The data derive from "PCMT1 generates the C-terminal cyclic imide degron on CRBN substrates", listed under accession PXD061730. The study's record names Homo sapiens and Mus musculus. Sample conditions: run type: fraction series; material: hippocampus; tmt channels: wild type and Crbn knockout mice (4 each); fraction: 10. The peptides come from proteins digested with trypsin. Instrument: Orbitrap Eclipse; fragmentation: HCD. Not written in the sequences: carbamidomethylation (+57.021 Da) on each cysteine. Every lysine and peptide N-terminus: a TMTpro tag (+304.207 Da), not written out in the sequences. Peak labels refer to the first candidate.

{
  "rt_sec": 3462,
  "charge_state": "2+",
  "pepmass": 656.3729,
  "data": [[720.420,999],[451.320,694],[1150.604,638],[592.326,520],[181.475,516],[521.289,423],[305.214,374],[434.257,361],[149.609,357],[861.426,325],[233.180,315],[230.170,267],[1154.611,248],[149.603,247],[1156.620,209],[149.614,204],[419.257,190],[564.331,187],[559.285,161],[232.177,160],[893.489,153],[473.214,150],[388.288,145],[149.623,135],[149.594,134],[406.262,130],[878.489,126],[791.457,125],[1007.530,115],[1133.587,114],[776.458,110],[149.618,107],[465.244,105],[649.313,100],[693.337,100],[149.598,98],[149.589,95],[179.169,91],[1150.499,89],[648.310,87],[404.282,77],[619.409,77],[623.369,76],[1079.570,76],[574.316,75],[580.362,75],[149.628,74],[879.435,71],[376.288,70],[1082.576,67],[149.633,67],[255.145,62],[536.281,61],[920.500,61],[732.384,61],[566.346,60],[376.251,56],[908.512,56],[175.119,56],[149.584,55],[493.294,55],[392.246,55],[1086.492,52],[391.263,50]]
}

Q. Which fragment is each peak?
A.
305.214 intact tag
406.262 a1
434.257 b1
451.320 y1
493.294 a2
521.289 b2
564.331 a3
566.346 y2
574.316 b3-H2O
592.326 b3
623.369 y3
720.420 y4
791.457 y5
861.426 b6
878.489 y6

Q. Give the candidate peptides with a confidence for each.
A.
#1 ESAPGDK | 99%

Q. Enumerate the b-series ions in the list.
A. b1, b2, b3 and b6.

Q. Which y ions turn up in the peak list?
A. y1, y2, y3, y4, y5 and y6.

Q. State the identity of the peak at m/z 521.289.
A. That peak, m/z 521.289, is b2: the first 2 residues (ES), charge 1+.

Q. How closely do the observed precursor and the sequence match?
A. theoretical_mz=656.3736; error=-1.1 ppm.